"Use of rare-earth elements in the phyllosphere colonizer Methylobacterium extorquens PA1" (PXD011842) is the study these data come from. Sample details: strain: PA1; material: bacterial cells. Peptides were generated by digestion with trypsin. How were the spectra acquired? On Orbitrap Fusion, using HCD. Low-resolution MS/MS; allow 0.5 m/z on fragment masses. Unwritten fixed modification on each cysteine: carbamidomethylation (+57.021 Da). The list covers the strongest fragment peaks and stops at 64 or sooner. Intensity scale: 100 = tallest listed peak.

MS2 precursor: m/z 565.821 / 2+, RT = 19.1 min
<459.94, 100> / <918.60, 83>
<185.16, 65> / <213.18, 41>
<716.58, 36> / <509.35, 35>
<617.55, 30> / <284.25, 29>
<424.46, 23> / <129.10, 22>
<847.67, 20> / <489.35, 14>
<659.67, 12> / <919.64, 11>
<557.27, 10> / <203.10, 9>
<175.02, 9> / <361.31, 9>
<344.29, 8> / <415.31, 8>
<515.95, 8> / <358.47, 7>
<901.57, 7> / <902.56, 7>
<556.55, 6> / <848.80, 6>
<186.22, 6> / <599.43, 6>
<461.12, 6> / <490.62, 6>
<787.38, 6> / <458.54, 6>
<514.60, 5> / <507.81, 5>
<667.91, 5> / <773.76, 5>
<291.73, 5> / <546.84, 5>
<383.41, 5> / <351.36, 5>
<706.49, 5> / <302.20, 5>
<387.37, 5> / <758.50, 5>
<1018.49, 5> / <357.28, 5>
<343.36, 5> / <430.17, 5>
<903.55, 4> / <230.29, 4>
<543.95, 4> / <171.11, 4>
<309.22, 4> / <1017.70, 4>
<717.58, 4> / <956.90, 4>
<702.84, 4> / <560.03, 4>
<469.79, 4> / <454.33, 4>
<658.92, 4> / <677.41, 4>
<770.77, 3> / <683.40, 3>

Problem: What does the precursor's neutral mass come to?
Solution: (m/z − 1.00728) × 2 = 1129.627 Da.

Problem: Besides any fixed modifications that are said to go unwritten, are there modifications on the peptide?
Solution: No, none.

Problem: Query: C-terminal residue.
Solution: That is arginine (R).

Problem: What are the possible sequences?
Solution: IVAMVQKGER
Certainty: 0.99
Other contenders: none

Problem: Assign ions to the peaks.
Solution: 175.02 [y(1)+] | 185.16 [a(2)+] | 213.18 [b(2)+] | 284.25 [b(3)+] | 344.29 [y(3)-NH3+] | 361.31 [y(3)+] | 387.37 [a(4)+] | 415.31 [b(4)+] | 424.46 [y(7)++] | 459.94 [y(8)++] | 489.35 [y(4)+] | 509.35 [y(9)++] | 599.43 [y(5)-H2O+] | 617.55 [y(5)+] | 716.58 [y(6)+] | 717.58 [y(6)+ 13C] | 847.67 [y(7)+] | 848.80 [y(7)+ 13C] | 901.57 [y(8)-NH3+] | 918.60 [y(8)+] | 919.64 [y(8)+ 13C] | 1017.70 [y(9)+]

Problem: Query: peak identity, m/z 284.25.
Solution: The ion b(3)+ accounts for m/z 284.25: the first 3 residues (IVA), charge 1+.

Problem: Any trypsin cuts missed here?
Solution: 1; cleavage was missed after K7.

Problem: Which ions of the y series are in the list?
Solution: y1, y3, y4, y5, y6, y7, y8 and y9.

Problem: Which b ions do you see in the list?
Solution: b2, b3 and b4.